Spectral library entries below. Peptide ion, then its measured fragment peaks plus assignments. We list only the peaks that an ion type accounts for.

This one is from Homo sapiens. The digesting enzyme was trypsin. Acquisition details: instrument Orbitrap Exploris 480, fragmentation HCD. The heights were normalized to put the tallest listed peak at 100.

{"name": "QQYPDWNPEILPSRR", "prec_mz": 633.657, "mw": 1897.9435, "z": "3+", "mz_array": [136.08, 159.09, 175.12, 213.09, 239.11, 240.10, 257.12, 402.18, 484.29, 493.93, 515.30, 541.31, 627.65, 691.86, 740.39, 821.92, 950.54], "intensity_array": [100, 42, 32, 14, 30, 30, 17, 12, 27, 17, 16, 13, 24, 29, 98, 32, 13], "ion": ["immonium Y", "immonium W", "y(1)", "int PD", "b(2)-H2O", "b(2)-NH3", "b(2)", "b(3)-H2O", "y(8)++", "y(12)+++", "y(4)", "y(9)++", "parent-H2O+++", "y(11)++", "y(12)++", "y(13)++", "y(8)-NH3"]}
Confidence: near certain

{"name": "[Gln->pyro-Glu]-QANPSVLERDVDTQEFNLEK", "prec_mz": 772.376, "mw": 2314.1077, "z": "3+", "mz_array": [120.08, 129.10, 130.09, 147.11, 155.08, 157.10, 167.08, 185.09, 258.11, 258.15, 276.16, 297.12, 389.24, 463.19, 503.28, 562.26, 650.35, 779.39, 811.88, 868.43, 917.96, 961.48, 1008.50, 1010.01, 1093.52, 1123.52, 1307.62], "intensity_array": [45, 41, 19, 39, 17, 22, 29, 23, 24, 18, 20, 61, 19, 50, 19, 24, 26, 37, 23, 100, 41, 54, 27, 31, 23, 20, 18], "ion": ["immonium F", "y(1)-H2O", "y(1)-NH3", "y(1)", "a(2)", "int PS-CO", "int PS-H2O", "int PS", "int QE", "y(2)-H2O", "y(2)", "b(3)", "y(3)", "b(5)-H2O", "y(4)", "y(9)++", "y(5)", "y(6)", "y(13)++", "y(14)++", "y(15)++", "y(16)++", "y(8)", "y(17)++", "b(10)", "y(9)", "b(12)"]}
Confidence: near certain